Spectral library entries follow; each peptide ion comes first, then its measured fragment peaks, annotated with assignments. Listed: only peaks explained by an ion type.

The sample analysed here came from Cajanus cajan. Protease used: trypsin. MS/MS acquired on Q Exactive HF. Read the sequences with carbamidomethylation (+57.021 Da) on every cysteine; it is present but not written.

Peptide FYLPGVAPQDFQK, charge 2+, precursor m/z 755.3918
136.076: 51.56% <imm Y>
155.082: 26.15% <int(PG)>
226.119: 5.67% <int(PQ)>
254.151: 31.10% <int(PGV)>
283.144: 100.00% <a2>
311.139: 51.27% <b2>
325.186: 7.08% <int(PGVA)>
341.146: 9.67% <int(PQD)>
422.241: 7.29% <y3>
488.214: 8.61% <int(PQDF)>
537.269: 5.95% <y4>
665.327: 16.96% <y5>
762.378: 93.95% <y6>
833.416: 35.89% <y7>
956.497: 9.38% <b9-NH3>
989.504: 20.75% <y9>
1086.560: 57.32% <y10>
Est. probability: 0.99